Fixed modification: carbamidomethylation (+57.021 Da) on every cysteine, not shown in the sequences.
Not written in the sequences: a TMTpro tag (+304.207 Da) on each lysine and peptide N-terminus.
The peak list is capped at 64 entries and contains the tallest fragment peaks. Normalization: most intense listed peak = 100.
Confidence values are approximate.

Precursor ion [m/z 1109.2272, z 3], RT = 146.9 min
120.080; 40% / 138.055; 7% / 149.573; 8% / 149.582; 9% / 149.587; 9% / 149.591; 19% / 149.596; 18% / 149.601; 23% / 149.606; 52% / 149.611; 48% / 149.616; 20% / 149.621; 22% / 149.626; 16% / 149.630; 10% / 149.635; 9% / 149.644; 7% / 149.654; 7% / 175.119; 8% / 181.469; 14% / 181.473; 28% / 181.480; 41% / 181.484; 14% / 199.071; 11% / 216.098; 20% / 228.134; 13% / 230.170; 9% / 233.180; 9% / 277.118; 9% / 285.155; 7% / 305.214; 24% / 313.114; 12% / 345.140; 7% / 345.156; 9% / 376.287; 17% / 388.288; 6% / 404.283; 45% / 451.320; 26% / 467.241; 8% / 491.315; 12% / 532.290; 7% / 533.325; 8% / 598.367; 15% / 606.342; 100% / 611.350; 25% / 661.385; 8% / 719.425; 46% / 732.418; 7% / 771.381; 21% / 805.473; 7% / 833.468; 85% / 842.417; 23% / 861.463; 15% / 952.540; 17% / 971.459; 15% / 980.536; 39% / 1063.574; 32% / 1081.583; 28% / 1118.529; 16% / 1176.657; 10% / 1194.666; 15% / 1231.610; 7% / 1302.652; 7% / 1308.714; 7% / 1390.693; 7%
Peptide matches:
* VSDINFTLNTNESGNIALFEACCK (confidence 0.99)
Molecular formula: C131[13C]14H231N33[15N]4O47S2
Calculated mass: 3324.6616 Da
Precursor mass error: -0.5 ppm
Explained intensity: 58%
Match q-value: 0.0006
Order not shown by the fragments: T10-I16
Identified fragments: 606.342 (b3), 833.468 (b5), 719.425 (b4), 404.283 (b1), 120.080 (imm(F)), 980.536 (b6), 1063.574 (b7-H2O), 1081.583 (b7), 451.320 (y1), 611.350 (y2), 305.214 (whole tag), 842.417 (y4), 771.381 (y3), 216.098 (int. NT), 952.540 (a6), 376.287 (a1), 1118.529 (y6), 1194.666 (b8), 971.459 (y5), 228.134 (int. IN), 491.315 (b2), 1176.657 (b8-H2O), 277.118 (int. FE), 1231.610 (y7), 1308.714 (b9), 805.473 (a5), 345.140 (int. TNE), 1302.652 (y8), 285.155 (int. GNI)

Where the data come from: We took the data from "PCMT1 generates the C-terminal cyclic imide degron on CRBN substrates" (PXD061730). Organisms in this study: Homo sapiens and Mus musculus. The study tests whether the enzyme PCMT1 forms the C-terminal cyclic imide degron recognised by cereblon (CRBN), and how PCMT1 and CRBN regulate substrates such as GLUL and PPA1. The deposited runs are high-pH fractions of one TMT-multiplexed proteome of hippocampus from wild-type and Crbn knockout mice, with 4 mice per genotype. Experimental condition: run type: fraction series; material: hippocampus; tmt channels: wild type and Crbn knockout mice (4 each); fraction: 14. The enzyme used for digestion was trypsin. Instrument: Orbitrap Eclipse, HCD.